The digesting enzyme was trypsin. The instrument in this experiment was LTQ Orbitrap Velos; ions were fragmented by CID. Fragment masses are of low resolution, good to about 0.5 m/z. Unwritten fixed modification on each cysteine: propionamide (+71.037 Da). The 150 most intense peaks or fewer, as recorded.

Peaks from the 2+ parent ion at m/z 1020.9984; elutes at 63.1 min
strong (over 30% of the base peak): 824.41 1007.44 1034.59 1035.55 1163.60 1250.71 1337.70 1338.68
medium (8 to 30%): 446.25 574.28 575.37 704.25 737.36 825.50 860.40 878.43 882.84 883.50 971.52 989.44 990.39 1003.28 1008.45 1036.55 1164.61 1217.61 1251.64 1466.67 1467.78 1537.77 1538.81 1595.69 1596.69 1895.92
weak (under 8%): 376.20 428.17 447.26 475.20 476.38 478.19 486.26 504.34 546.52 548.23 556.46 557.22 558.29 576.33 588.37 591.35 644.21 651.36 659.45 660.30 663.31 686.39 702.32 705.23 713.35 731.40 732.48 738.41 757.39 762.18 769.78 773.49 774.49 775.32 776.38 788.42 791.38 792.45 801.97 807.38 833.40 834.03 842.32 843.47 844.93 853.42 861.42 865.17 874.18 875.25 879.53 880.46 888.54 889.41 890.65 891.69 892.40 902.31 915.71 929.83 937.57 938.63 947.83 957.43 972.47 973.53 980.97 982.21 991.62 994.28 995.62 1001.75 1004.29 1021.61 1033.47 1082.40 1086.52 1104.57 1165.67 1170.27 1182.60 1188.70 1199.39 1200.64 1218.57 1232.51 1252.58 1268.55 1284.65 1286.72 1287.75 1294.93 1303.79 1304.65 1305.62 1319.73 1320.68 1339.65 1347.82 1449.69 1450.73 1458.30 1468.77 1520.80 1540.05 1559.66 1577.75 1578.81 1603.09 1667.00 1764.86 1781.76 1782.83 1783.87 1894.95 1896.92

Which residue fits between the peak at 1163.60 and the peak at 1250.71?
gap=87.11; residue=serine (S); residue mass=87.03

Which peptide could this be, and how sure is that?
FEVQAESSEPLSYQWLK
Estimated probability: 0.99
Also possible: nothing close

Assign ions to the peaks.
376.20 b3, 446.25 y3, 447.26 y3+i, 486.26 b4-H2O, 504.34 b4, 574.28 y4, 686.39 b6-H2O, 704.25 b6, 705.23 b6+i, 737.36 y5, 738.41 y5+i, 791.38 b7, 792.45 b7+i, 807.38 y6-NH3, 824.41 y6, 825.50 y6+i, 833.40 y14²⁺, 860.40 b8-H2O, 878.43 b8, 879.53 b8+i, 882.84 y15²⁺, 937.57 y7, 989.44 b9-H2O, 1007.44 b9, 1008.45 b9+i, 1034.59 y8, 1035.55 y8+i, 1086.52 b10-H2O, 1104.57 b10, 1163.60 y9, 1164.61 y9+i, 1217.61 b11, 1218.57 b11+i, 1250.71 y10, 1251.64 y10+i, 1304.65 b12, 1305.62 b12+i, 1319.73 y11-H2O, 1320.68 y11-NH3, 1337.70 y11, 1338.68 y11+i, 1466.67 y12, 1467.78 y12+i, 1520.80 y13-NH3, 1537.77 y13, 1538.81 y13+i, 1577.75 b14-H2O, 1595.69 b14, 1596.69 b14+i, 1781.76 b15, 1782.83 b15+i, 1894.95 b16, 1895.92 b16+i

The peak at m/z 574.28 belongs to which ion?
It is y4 at m/z 574.28: the last 4 residues (QWLK), charge 1+.

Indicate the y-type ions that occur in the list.
y3, y4, y5, y6, y7, y8, y9, y10, y11, y12, y13, y14 and y15.